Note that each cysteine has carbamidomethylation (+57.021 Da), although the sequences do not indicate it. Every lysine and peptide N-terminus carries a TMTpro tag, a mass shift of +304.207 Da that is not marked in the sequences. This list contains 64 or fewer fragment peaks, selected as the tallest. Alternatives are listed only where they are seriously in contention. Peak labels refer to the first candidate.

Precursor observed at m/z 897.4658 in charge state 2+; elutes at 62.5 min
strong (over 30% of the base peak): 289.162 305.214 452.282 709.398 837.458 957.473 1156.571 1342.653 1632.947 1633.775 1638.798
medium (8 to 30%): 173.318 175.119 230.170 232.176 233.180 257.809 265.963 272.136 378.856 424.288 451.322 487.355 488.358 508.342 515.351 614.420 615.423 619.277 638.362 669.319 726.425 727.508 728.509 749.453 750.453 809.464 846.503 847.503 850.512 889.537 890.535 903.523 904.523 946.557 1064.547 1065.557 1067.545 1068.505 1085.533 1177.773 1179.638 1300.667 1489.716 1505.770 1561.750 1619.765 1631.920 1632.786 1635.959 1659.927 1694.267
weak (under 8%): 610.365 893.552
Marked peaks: y1 +R = 175.119, y2 +N = 289.162, y5 +NTD = 619.277, y8 +PLQ = 957.473, y9 +Q = 1085.533, y10 +A = 1156.571, y11 +W = 1342.653, b1 +F = 452.282, b2 +W = 638.362, b3 +A = 709.398, b4 +Q = 837.458, b10 = 1505.770, y2-NH3 = 272.136, y9-NH3 = 1068.505, a1 = 424.288, a2 = 610.365, a4 = 809.464, internal PLQNTD = 669.319, cleaved tag = 305.214
Ranking:
  FWAQPLQNTDNR - 99%
Monoisotopic mass: 1792.9181 Da
Matched intensity: 43%
Source protein: EH domain-containing protein 4 (Ehd4, Q9EQP2)
Position in protein: 260-271
Species: Mus musculus
Termini: one end was not made by the enzyme
Residues the ladder does not order: P5-Q7, N8-D10

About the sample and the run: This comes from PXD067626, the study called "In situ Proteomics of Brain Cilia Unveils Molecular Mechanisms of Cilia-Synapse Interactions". Derived from Mus musculus. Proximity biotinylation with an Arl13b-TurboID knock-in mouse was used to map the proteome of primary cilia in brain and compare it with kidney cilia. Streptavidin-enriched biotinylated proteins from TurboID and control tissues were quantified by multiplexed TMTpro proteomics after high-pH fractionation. Recorded for this sample: extract: streptavidin-enriched biotinylated proteins; fraction: fraction 10. Digested with trypsin. The data were collected using HCD fragmentation.